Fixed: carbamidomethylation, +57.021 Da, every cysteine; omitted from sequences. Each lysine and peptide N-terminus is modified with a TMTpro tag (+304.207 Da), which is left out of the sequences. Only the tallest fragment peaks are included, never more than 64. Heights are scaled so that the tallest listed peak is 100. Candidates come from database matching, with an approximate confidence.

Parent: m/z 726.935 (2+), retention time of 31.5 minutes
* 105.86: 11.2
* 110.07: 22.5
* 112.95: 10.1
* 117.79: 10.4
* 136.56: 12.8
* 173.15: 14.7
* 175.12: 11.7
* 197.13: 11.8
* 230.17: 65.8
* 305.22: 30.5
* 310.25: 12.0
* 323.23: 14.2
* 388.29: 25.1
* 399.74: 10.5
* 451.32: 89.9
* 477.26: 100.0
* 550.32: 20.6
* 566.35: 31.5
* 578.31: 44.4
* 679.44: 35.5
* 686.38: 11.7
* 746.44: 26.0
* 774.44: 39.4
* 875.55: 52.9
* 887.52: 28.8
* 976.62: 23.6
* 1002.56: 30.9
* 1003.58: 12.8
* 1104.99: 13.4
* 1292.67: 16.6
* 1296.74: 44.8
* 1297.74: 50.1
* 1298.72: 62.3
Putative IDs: {"GDTPVLDK": "99%"}
Molecular formula: C52[13C]14H111N11[15N]4O20; Matched intensity: 57%; Bond coverage: 5 of 7; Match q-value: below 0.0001; Residues whose order the peaks leave open: G1-D2, P4-V5
Ion assignments: y1 451.32, y2 566.35, y3 679.44, y5 875.55, y6 976.62, b2 477.26, b3 578.31, b5 774.44, b6 887.52, b7 1002.56, a3 550.32, a5 746.44, PV internal 197.13, cleaved tag 305.22

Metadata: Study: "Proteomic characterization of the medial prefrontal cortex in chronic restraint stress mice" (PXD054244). Derived from Mus musculus. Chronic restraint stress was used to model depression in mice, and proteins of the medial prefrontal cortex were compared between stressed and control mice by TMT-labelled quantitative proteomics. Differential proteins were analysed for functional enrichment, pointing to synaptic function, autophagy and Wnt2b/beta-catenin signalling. Proteins were proteolysed with trypsin. Spectra were acquired on Orbitrap Fusion Lumos.